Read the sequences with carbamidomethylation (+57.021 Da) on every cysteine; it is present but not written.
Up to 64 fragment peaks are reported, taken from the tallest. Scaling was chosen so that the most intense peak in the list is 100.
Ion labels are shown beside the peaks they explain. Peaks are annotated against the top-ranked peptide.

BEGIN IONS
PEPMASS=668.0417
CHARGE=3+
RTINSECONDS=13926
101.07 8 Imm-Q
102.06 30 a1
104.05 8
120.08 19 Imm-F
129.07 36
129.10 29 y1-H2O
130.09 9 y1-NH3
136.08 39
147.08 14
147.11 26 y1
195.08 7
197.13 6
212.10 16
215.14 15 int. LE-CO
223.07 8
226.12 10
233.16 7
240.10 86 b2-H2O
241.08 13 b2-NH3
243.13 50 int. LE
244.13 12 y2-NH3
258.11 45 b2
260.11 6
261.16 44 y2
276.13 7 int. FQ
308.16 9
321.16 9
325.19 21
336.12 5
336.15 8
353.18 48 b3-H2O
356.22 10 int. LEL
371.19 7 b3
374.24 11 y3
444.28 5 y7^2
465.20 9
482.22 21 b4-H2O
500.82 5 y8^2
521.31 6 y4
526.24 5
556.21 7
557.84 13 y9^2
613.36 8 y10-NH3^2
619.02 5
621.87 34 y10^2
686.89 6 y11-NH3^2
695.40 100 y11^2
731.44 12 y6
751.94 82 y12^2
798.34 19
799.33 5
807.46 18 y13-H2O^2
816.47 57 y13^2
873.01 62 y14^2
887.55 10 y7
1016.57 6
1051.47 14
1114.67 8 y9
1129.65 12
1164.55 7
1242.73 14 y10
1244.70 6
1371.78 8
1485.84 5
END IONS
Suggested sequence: EQLELFQNIRPLFINK
Confidence in the match: secure
Close rivals: none
Modified residues: none; Chemical formula: C93H148N24O25; Theoretical neutral mass: 2001.1047 Da; Backbone bonds with an ion: 13 of 15; Precursor neutral mass: 2001.103 Da; Residues the ladder does not order: E1-Q2, P11-L12

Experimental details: The material is from Homo sapiens. Recorded for this sample: material: cell line; strain: 59M. Enzyme used for proteolysis: trypsin. Tandem mass spectra were obtained by HCD.